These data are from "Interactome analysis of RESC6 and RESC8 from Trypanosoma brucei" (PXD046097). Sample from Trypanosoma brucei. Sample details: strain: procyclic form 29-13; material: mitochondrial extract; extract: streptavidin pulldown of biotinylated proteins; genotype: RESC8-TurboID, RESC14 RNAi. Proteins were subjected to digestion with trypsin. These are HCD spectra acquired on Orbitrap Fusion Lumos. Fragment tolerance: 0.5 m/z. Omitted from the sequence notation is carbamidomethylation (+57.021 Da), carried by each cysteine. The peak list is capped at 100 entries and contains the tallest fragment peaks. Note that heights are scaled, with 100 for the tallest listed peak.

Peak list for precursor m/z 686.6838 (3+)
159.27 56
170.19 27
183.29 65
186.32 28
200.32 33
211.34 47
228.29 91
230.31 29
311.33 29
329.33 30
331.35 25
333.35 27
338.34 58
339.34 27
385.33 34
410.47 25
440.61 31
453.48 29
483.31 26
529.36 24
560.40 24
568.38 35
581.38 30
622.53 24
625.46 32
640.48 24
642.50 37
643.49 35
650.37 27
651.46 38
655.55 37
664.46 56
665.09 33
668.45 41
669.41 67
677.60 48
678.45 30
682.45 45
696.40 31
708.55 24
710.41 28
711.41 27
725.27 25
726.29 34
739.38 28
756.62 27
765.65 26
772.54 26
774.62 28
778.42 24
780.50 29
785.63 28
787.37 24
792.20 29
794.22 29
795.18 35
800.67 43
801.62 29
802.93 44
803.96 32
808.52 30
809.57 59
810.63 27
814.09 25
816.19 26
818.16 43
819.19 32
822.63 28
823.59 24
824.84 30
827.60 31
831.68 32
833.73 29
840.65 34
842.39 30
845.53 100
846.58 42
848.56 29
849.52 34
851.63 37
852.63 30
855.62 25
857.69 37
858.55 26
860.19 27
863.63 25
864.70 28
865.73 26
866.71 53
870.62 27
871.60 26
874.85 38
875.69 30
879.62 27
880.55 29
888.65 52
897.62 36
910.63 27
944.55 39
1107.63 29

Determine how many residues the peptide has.
19 amino acid residues.

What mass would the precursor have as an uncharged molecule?
By the relation M = (m/z − 1.00728) × 3, M is 2057.030 Da.

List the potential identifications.
1. LANATPAGLAAYVYTQDYR, probability 0.98

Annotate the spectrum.
m/z 338.34: y2
m/z 568.38: b6
m/z 581.38: y4
m/z 625.46: y10++
m/z 682.45: y5
m/z 696.40: b8
m/z 710.41: y12++
m/z 809.57: b9
m/z 810.63: b9 M+1
m/z 845.53: y6
m/z 846.58: y6 M+1
m/z 880.55: y16++ or b10
m/z 944.55: y7
m/z 1107.63: y8

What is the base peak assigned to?
The annotation at m/z 845.53 is y6, which stands for the last 6 residues (YTQDYR), charge 1+.

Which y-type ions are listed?
y2, y4, y5, y6, y7, y8, y10 and y12.

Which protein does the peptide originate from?
Aldehyde dehydrogenase, putative (Tb10.70.0630, Q38AY7), residues 486 to 504.

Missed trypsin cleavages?
No missed cleavages.